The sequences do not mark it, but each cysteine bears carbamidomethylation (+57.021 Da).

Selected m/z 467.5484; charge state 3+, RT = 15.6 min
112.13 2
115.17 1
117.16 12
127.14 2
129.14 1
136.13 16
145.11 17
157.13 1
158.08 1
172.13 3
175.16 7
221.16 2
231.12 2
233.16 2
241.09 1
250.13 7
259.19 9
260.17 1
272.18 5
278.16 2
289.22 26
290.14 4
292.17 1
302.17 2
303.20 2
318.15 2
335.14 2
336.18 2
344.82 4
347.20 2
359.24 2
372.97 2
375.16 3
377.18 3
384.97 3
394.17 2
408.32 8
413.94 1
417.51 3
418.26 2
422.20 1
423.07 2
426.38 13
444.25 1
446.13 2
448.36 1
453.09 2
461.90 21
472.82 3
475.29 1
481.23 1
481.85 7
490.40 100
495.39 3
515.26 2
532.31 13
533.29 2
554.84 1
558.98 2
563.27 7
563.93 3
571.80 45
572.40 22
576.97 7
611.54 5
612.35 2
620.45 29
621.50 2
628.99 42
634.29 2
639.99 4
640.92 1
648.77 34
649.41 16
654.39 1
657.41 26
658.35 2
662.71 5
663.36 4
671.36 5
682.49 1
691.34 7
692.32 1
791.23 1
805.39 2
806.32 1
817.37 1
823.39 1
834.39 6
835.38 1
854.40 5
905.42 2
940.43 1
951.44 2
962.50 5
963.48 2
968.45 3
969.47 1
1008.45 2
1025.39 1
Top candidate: SGNYGAYRGGENR - 99%
PTMs: none; Formula: C57H85N21O21; Calculated monoisotopic mass: 1399.6229 Da; Precursor mass error: +0.3 ppm; Share of listed intensity explained: 54%; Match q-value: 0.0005; From protein: DUF2171 domain-containing protein (N4G62_07690, A0ABU5LPN5); Protein positions: 108-120; Neutral mass: 1399.623 Da; Stretches of unproven order: G5-Y7, G9-E11
Explained peaks: 117.16 = a2; 136.13 = imm Y; 145.11 = b2; 175.16 = y1; 259.19 = b3; 272.18 = y2-NH3; 289.22 = y2; 344.82 = y6^2; 394.17 = a4; 426.38 = y7^2 or b8-H2O^2; 490.40 = y9^2; 532.31 = y5; 571.80 = y10^2; 628.99 = y11^2; 657.41 = y12^2; 671.36 = y6-NH3; 834.39 = y7-NH3; 835.38 = y7-NH3 13C; 962.50 = y9-NH3; 963.48 = y9-NH3 13C

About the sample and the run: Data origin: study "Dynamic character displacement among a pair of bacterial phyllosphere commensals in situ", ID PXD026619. Organisms in this study: Rhizobium sp. Leaf68 and Sphingomonas sp. Leaf257. Protease for the digest: trypsin. How were the spectra acquired? On Orbitrap Fusion, using HCD. Fragment tolerance: 0.5 m/z.